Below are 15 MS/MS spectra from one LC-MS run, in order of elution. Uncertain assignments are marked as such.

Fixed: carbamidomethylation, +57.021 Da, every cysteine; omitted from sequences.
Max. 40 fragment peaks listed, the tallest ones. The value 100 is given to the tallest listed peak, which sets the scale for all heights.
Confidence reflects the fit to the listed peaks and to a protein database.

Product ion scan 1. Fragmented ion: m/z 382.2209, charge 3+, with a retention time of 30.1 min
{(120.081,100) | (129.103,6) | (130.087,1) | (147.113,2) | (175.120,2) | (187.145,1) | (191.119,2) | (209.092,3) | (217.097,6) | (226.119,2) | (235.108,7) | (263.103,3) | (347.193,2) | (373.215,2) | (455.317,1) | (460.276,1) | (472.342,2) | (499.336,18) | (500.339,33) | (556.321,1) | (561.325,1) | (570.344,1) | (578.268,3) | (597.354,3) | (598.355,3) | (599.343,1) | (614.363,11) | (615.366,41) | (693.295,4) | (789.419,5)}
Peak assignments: y1-H2O = 129.10, y7 = 789.42, y1 = 147.11, y3 = 347.19, y1-NH3 = 130.09, y4 = 460.28, y5 = 561.33
Peptide: LNKPMTLAEK, 0.85; other, 0.15
Mass error: +7.6 ppm

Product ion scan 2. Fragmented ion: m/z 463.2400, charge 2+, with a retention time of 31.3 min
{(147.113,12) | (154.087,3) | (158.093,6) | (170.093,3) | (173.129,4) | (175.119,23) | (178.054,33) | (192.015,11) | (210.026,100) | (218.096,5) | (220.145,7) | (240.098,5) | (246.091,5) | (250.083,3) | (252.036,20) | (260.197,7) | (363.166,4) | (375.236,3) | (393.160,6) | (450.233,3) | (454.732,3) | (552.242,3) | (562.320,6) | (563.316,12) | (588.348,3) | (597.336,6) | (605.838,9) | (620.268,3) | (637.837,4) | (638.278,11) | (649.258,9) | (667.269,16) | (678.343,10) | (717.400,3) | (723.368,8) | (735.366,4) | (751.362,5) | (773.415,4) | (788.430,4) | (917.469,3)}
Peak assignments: nothing assigned
Peptide: no peptide assigned

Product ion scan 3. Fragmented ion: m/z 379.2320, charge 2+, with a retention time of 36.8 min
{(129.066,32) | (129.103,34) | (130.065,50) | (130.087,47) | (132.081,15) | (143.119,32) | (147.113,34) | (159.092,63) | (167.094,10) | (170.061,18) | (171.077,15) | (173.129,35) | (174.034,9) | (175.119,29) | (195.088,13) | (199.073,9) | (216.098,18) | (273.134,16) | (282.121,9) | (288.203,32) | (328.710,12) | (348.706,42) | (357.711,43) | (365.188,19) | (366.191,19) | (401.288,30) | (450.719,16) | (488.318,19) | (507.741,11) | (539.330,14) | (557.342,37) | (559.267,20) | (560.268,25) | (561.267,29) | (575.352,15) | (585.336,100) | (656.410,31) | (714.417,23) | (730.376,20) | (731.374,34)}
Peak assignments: y5 = 557.34, a2 = 173.13, y2 = 288.20, y6 = 656.41, y3 = 401.29, y1 = 175.12, y4 = 488.32, y5-H2O = 539.33, y6++ = 328.71
Peptide: TVS(-h2o)SILR, 0.85; other, 0.15
Mass error: +0.1 ppm

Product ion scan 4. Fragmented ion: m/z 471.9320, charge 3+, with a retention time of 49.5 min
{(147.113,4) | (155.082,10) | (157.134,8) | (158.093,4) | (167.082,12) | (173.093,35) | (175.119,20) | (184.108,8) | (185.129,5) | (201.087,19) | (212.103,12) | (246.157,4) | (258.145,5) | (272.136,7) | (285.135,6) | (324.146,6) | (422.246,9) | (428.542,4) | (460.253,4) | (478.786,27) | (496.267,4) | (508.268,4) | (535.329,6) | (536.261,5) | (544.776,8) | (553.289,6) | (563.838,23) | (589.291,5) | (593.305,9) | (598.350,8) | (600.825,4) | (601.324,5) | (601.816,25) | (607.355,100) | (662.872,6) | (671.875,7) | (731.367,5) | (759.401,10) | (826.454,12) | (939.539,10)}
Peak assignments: y11++ = 607.36, a2 = 173.09, y8++ = 478.79, y10++ = 563.84, y1 = 175.12, b2 = 201.09, y7-NH3 = 826.45, y8-NH3 = 939.54, y7++ = 422.25, y11-H2O++ = 598.35, y12++ = 671.88, y12-H2O++ = 662.87, y9++ = 535.33, int(SGI) = 258.15, y4-NH3 = 460.25, y1-NH3 = 158.09
Peptide: AESGILD(-h2o)LRKSSR, 0.45; AESGILDLRKSS(-h2o)R, 0.20; AESGILDLRKS(-h2o)SR, 0.20; other, 0.15
The doubt is over which residue is modified.

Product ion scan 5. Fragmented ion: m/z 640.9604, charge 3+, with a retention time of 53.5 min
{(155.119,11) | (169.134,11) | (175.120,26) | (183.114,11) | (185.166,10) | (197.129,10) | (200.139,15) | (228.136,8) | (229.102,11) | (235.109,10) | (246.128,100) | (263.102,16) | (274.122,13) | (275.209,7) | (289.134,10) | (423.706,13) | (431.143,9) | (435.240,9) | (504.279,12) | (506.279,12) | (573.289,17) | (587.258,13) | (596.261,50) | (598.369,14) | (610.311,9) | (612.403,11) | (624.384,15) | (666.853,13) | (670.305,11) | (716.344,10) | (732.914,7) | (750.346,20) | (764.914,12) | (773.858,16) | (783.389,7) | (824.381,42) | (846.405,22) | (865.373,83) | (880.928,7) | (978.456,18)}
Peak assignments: a2 = 246.13, y7 = 865.37, y14++ = 824.38, b7 = 846.41, y6 = 750.35, y8 = 978.46, y13++ = 773.86, b2 = 274.12, b7++ = 423.71, y4 = 506.28, int(CK) = 289.13, y12++ = 716.34, y3 = 435.24, int(DDEA) = 431.14, y2 = 275.21, y15++ = 880.93
Peptide: CLTDKIDD(-h2o)IDDEACKK, 0.85; other, 0.15
Mass error: -0.6 ppm

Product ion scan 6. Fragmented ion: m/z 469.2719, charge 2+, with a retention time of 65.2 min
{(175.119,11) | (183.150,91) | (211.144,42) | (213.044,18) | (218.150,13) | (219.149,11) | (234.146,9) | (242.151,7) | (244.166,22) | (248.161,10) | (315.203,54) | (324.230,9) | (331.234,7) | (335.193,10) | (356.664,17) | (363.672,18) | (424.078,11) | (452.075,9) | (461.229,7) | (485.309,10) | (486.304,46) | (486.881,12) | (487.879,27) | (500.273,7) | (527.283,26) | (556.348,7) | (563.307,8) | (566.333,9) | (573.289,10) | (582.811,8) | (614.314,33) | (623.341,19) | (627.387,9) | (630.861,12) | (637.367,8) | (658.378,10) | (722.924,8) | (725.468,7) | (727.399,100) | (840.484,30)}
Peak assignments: y7 = 727.40, a2 = 183.15, y3 = 315.20, b2 = 211.14, y6 = 614.31, y8 = 840.48, y5 = 527.28, b6 = 623.34, y2 = 218.15, b3 = 324.23
Peptide: PILSPDPAK, 0.99
Mass error: +1.3 ppm

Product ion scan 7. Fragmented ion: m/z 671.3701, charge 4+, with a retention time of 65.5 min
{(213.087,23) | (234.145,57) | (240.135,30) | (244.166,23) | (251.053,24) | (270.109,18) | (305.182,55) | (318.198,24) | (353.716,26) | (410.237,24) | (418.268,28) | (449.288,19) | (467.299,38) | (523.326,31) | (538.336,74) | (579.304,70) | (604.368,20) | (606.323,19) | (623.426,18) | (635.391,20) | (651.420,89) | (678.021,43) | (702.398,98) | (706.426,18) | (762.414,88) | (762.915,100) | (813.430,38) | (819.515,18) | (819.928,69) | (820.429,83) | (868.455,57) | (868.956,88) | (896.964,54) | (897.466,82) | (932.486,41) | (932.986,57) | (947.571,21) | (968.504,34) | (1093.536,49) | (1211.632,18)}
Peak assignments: y15++ M+1 = 762.92, b6 = 651.42, y17++ M+1 = 868.96, y15++ = 762.41, y16++ M+1 = 820.43, y18++ M+1 = 897.47, b5 = 538.34, y17+++ = 579.30, y16++ = 819.93, y19++ M+1 = 932.99, y17++ = 868.46, y2 = 234.15, y3 = 305.18, y18++ = 896.96, y21+++ = 678.02, y19++ = 932.49, b4 = 467.30, int(PAA) = 240.14, y4 = 418.27, int(PD) = 213.09, b10 = 947.57, y6 = 604.37, y12++ = 606.32, b4-H2O = 449.29, b8 = 819.52, y12 = 1211.63, a6 = 623.43, int(GPD) = 270.11
Peptide: D(-h2o)LKKALPAAGPDGVRPPSPNDSVIASK, 0.55; other, 0.45

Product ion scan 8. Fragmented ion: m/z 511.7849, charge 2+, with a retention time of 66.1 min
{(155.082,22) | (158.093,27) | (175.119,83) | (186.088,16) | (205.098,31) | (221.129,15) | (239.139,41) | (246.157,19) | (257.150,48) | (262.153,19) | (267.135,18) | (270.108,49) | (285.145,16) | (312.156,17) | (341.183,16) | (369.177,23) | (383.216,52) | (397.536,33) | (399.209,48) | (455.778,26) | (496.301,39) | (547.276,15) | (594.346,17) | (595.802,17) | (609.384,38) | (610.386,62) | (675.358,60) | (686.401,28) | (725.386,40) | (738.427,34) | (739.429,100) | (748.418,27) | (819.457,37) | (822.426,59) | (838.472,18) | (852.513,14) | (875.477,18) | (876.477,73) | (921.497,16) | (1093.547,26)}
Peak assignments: y1 = 175.12, y3 = 383.22, a2 = 257.15, y4 = 496.30, y5 = 609.38, y6 = 738.43, y1-NH3 = 158.09, y2 = 246.16, b2-H2O = 267.14, b2 = 285.15
Peptide: (ac)-ELELIHAR, 0.55; other, 0.45

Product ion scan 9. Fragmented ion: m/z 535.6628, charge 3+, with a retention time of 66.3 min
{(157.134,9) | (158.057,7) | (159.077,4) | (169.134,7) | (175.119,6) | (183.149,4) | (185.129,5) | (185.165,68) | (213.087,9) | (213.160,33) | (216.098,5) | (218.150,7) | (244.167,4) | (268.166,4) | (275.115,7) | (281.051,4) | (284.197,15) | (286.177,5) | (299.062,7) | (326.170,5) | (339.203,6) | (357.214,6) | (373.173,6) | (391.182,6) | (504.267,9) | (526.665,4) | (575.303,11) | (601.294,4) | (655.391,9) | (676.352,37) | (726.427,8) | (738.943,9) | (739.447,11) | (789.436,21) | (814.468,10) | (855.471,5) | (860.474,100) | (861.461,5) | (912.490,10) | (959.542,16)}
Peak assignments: nothing assigned
Peptide: none found

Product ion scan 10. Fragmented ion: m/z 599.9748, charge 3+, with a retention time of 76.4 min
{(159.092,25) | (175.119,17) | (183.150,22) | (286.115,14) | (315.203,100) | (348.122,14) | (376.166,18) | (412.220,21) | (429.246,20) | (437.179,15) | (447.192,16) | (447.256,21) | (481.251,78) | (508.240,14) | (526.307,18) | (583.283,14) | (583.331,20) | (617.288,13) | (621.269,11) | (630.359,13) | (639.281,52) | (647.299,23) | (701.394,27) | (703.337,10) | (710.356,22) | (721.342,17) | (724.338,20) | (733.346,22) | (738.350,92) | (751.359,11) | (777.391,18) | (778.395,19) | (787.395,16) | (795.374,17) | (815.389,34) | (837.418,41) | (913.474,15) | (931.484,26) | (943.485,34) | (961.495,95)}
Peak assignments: y3 = 315.20, y9 = 961.50, b6 = 738.35, y9++ = 481.25, b5 = 639.28, b7 = 837.42, y9-H2O = 943.49, int(PILSPD(al)) = 647.30, y7-H2O = 733.35, y13++ = 710.36, int(SEMV) = 447.19, b4 = 508.24, int(SEM) = 348.12, y7 = 751.36, b5-H2O = 621.27
Peptide: KYSEMVVPILSPDPAK + an aluminium ion in place of three protons (+23.958 Da) (site open), 0.40; other, 0.60

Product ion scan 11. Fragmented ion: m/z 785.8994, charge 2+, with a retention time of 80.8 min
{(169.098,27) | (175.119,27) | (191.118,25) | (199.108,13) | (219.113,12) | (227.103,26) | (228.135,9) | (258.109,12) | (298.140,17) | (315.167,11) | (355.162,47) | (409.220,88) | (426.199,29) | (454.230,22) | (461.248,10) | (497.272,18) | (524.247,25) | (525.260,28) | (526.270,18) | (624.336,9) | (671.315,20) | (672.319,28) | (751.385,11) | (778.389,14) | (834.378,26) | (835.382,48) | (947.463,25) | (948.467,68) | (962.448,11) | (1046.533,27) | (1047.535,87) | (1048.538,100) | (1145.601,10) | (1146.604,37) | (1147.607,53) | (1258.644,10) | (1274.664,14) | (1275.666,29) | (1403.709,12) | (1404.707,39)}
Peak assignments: y3 = 409.22, int(PEQ) = 355.16, b4 = 426.20, y1 = 175.12, b2 = 169.10, y8 = 1046.53, y6 = 834.38, y7 = 947.46, y4 = 524.25, int(PEQV) = 454.23, y5 = 671.32, b3 = 298.14, y9 = 1145.60, b6 = 624.34
Peptide: APEQVVLYFN(deam)AYR, 0.99
Mass error: +1.0 ppm

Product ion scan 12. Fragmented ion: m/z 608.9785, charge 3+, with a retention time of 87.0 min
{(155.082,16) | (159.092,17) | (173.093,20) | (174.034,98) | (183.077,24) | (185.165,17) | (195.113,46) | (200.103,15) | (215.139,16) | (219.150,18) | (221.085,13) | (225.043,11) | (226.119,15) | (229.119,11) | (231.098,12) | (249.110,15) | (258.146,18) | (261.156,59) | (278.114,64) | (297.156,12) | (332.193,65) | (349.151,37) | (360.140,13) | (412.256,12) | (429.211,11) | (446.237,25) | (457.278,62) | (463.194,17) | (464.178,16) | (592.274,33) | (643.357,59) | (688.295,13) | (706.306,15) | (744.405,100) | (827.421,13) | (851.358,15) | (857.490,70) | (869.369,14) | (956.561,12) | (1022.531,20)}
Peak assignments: nothing assigned
Peptide: unassigned

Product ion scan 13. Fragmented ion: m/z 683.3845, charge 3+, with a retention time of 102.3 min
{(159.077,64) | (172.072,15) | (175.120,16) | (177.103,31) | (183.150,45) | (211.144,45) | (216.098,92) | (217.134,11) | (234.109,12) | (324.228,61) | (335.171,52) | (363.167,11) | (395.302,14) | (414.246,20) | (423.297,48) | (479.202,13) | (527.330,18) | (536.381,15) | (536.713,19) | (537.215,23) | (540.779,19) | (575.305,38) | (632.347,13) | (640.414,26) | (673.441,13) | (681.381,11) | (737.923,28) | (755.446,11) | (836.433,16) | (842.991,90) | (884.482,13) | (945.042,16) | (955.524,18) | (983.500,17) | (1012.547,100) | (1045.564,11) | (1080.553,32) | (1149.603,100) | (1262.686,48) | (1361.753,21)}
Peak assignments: y10 = 1012.55, y11 = 1149.60, b3 = 216.10, y16++ = 842.99, b2 = 159.08, int(PIL) = 324.23, a4 = 335.17, int(PILV) = 423.30, y12 = 1262.69, int(PI-CO) = 183.15, int(PI) = 211.14, y11++ = 575.31, y14++ = 737.92, y6 = 640.41, y13 = 1361.75, y4 = 414.25, y5 = 527.33, y9 = 955.52, y18++ = 945.04, y1 = 175.12, int(PILVI) = 536.38, y8 = 884.48, int(PILVIH) = 673.44, y13++ = 681.38, b4 = 363.17, y7 = 755.45
Peptide: SAGFPILVIHGAEDILAAPR via the M+1 peak, 0.99

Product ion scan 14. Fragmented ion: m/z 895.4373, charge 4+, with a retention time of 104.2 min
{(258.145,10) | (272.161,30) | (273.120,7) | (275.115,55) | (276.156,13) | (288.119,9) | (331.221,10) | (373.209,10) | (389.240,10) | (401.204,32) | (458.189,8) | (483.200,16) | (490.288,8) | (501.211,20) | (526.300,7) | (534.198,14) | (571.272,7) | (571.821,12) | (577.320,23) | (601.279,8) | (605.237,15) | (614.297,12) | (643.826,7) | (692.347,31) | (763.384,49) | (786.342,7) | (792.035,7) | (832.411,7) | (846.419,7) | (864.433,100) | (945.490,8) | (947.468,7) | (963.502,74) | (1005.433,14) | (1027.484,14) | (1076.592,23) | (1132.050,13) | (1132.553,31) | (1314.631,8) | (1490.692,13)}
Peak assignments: y18++ M+1 = 1132.55, y18++ = 1132.05, y9++ = 571.82, y2 = 331.22, b11++ = 601.28, b12 = 1314.63
Peptide: KLDNCKPCGGAIPLCMVEEFDLPMEIIDRR via the M+2 peak, 0.60; other, 0.40

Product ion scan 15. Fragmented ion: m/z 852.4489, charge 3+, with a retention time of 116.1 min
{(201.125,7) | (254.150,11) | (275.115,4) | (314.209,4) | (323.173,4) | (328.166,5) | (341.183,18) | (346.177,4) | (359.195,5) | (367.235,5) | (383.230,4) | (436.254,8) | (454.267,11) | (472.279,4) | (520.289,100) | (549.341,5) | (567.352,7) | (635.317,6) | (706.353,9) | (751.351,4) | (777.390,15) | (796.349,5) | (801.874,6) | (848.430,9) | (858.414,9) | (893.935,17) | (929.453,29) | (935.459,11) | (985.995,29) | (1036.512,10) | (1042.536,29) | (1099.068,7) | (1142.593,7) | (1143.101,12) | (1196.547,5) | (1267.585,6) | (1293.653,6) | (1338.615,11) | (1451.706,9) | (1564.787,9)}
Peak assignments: y4 = 520.29, y21++ = 1042.54, y19++ = 929.45, y20++ = 986.00, b4-H2O = 341.18, y18++ = 893.94, y7 = 777.39, y23++ M+1 = 1143.10, b5-H2O = 454.27, y9 = 935.46, b3-H2O = 254.15, y10 = 1036.51, y6 = 706.35, y17++ = 858.41, y8 = 848.43, y23++ = 1142.59, y22++ = 1099.07, int(SL) = 201.13, b6-H2O = 567.35, y16++ = 801.87, y5 = 635.32, y13 = 1293.65, b4 = 359.20, int(PTF-H2O) = 328.17, int(LSI) = 314.21, y15++ = 751.35, b5 = 472.28, int(PTF) = 346.18
Peptide: ASLSILLAALTADGSLTSAAADPTFR and a sodium ion in place of a proton (+21.982 Da), position not fixed by the fragments, 0.90

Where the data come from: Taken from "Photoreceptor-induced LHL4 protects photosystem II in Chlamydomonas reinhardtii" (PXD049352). The origin of the sample is Chlamydomonas reinhardtii. The sample was digested using trypsin. Source instrument: Orbitrap Exploris 480.